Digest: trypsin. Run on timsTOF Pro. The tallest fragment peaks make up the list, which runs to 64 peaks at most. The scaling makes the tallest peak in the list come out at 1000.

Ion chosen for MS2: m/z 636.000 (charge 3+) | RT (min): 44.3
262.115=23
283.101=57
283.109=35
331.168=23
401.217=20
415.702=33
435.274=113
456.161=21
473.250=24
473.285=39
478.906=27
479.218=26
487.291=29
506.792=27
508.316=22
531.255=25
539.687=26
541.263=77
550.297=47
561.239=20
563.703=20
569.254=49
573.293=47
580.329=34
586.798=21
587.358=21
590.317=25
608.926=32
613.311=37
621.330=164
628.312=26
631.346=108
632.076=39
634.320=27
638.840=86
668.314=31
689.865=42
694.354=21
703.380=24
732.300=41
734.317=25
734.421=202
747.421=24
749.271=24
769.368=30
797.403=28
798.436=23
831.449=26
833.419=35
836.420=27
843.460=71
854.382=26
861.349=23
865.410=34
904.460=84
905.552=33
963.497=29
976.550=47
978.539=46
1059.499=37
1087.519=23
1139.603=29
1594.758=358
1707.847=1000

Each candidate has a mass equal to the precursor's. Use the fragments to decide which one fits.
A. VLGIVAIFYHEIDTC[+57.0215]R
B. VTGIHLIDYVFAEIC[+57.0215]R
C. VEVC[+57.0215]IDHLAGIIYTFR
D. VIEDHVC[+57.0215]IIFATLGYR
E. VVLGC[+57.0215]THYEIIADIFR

E.

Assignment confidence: 99%
What each peak is:
435.274,y3
550.297,y4
621.330,y5
734.421,y6
976.550,y8
1139.603,y9
638.840,y10^2
769.368,y12^2
1594.758,y13
1707.847,y14
1059.499,b9
586.798,b10^2
634.320,b11-H2O^2